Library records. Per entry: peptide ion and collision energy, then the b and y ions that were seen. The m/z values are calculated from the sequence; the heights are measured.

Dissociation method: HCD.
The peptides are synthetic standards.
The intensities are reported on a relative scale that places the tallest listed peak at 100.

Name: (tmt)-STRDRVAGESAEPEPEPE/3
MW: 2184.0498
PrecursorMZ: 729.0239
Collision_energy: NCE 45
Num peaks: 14
148.060 7 y1
245.113 100 y2
317.202 2 b1
345.193 3 b4(2+)
423.243 2 b5(2+)
536.807 2 b8(2+)
574.351 3 b3
601.328 7 b9(2+)
644.844 5 b10(2+)
680.363 6 b11(2+)
689.378 7 b4
744.884 16 b12(2+)
793.410 4 b13(2+)
857.932 5 b14(2+)

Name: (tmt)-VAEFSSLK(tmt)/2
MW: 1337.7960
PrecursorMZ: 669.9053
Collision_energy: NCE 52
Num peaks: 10
329.239 100 b1
376.276 42 y1
400.276 58 b2
489.360 12 y2
529.318 59 b3
576.392 7 y3
663.424 7 y4
676.387 13 b4
763.419 8 b5
850.451 3 b6

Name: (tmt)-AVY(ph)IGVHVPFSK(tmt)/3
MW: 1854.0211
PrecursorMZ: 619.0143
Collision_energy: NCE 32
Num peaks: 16
301.207 1 b1
354.218 7 y4(2+)
376.276 4 y1
403.752 2 y5(2+)
463.308 6 y2
472.282 2 y6(2+)
525.273 100 b7(2+)
574.807 24 b8(2+)
610.376 5 y3
643.305 1 b3
707.429 91 y4
756.389 1 b4
806.497 7 y5
813.411 5 b5
912.479 20 b6
1049.538 2 b7

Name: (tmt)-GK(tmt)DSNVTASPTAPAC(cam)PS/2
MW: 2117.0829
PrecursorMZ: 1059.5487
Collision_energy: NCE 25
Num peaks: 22
203.103 10 y2
363.133 20 y3
531.223 93 y5
602.260 15 y6
616.356 2 b8(2+)
659.872 7 b9(2+)
758.922 10 b11(2+)
759.477 11 b3
794.441 68 b12(2+)
800.361 28 y8
842.967 4 b13(2+)
878.486 19 b14(2+)
887.393 10 y9
958.501 100 b15(2+)
960.551 1 b5
1007.027 2 b16(2+)
1160.668 3 b7
1231.705 9 b8
1318.737 18 b9
1359.621 1 y14
1516.837 3 b11
1587.874 17 b12

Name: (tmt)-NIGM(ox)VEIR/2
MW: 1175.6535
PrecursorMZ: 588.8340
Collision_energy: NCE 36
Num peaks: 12
175.119 36 y1
288.203 100 y2
344.213 27 b1
417.246 3 y3
457.297 15 b2
514.319 27 b3
516.314 6 y4
661.354 18 b4
720.371 3 y6
760.422 9 b5
889.465 21 b6
1002.549 3 b7

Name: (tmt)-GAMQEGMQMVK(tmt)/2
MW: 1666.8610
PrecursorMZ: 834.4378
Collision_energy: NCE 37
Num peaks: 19
287.192 35 b1
358.229 55 b2
376.276 100 y1
475.344 31 y2
489.269 50 b3
606.385 27 y3
617.328 48 b4
734.443 17 y4
746.370 37 b5
803.392 50 b6
865.484 7 y5
922.505 26 y6
934.432 32 b7
1051.548 15 y7
1062.491 53 b8
1179.606 6 y8
1193.531 21 b9
1292.600 14 b10
1310.647 7 y9

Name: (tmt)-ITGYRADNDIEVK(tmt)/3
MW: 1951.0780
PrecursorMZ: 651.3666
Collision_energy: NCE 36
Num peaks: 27
343.254 18 b1
376.276 44 y1
410.748 12 b5(2+)
444.302 7 b2
446.266 2 b6(2+)
475.344 39 y2
501.323 9 b3
503.780 83 b7(2+)
560.801 6 b8(2+)
604.387 35 y3
618.315 100 b9(2+)
644.857 2 y9(2+)
664.387 10 b4
674.857 7 b10(2+)
717.471 45 y4
726.388 2 y10(2+)
739.378 20 b11(2+)
754.899 3 y11(2+)
788.912 5 b12(2+)
805.423 16 y12(2+)
832.498 5 y5
946.541 14 y6
1006.552 2 b7
1061.568 2 y7
1132.605 3 y8
1235.622 3 b9
1477.748 1 b11

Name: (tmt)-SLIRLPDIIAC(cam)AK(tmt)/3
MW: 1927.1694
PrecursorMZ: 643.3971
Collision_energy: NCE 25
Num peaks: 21
304.175 5 y3(2+)
317.202 1 b1
339.694 3 y4(2+)
350.239 4 b4(2+)
376.276 9 y1
406.781 4 b5(2+)
430.286 2 b2
447.313 6 y2
512.821 100 b7(2+)
569.363 8 b8(2+)
607.344 17 y3
625.905 19 b9(2+)
661.424 19 b10(2+)
678.381 18 y4
741.439 8 b11(2+)
776.958 5 b12(2+)
791.465 7 y5
806.495 2 y12(2+)
904.549 44 y6
1116.628 3 y8
1137.719 2 b8

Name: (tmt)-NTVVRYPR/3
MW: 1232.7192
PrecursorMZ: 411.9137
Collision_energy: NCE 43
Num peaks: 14
175.119 51 y1
272.172 33 y2
296.172 2 y4(2+)
344.213 58 b1
345.706 4 y5(2+)
395.240 3 y6(2+)
400.253 28 b5(2+)
435.235 30 y3
445.261 100 b2
445.764 9 y7(2+)
530.311 4 b7(2+)
544.329 30 b3
643.398 7 b4
690.405 2 y5

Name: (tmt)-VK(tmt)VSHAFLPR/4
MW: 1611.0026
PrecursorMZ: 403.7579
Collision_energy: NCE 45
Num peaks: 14
175.119 79 y1
272.172 72 y2
329.239 37 b1
343.752 100 b2(2+)
385.256 24 y3
393.286 54 b3(2+)
436.802 66 b4(2+)
505.332 7 b5(2+)
532.324 35 y4
603.361 29 y5
686.497 9 b2
740.420 3 y6
785.565 2 b3
872.597 3 b4

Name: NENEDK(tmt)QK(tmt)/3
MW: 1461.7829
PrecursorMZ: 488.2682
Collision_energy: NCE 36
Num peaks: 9
244.093 24 b2
358.136 4 b3
376.276 56 y1
431.300 73 y3(2+)
488.813 69 y4(2+)
504.334 33 y2
553.335 45 y5(2+)
610.356 100 y6(2+)
674.877 9 y7(2+)

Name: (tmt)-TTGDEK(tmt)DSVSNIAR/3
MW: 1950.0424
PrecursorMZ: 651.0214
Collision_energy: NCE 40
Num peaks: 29
175.119 100 y1
246.156 13 y2
331.218 25 b1
359.240 7 y3
432.266 10 b2
473.283 8 y4
489.287 6 b3
545.811 13 b6(2+)
560.315 15 y5
603.324 52 b7(2+)
604.314 56 b4
609.854 13 y9(2+)
646.840 28 b8(2+)
659.383 9 y6
674.375 38 y10(2+)
696.375 14 b9(2+)
731.889 4 y11(2+)
733.357 10 b5
739.891 16 b10(2+)
746.416 68 y7
760.399 9 y12(2+)
796.912 47 b11(2+)
810.923 12 y13(2+)
853.454 6 b12(2+)
861.442 24 y8
888.973 17 b13(2+)
1205.641 1 b7
1218.700 1 y9
1519.791 1 y12

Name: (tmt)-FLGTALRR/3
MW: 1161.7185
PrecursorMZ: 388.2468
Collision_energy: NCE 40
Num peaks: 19
166.114 1 y2(2+)
175.119 96 y1
222.656 2 y3(2+)
258.174 5 y4(2+)
308.698 3 y5(2+)
331.220 3 y2
337.209 9 y6(2+)
377.239 100 b1
393.751 12 y7(2+)
444.304 3 y3
490.323 26 b2
494.811 1 b7(2+)
515.341 4 y4
547.344 38 b3
616.389 2 y5
648.392 11 b4
673.410 9 y6
719.429 4 b5
786.494 3 y7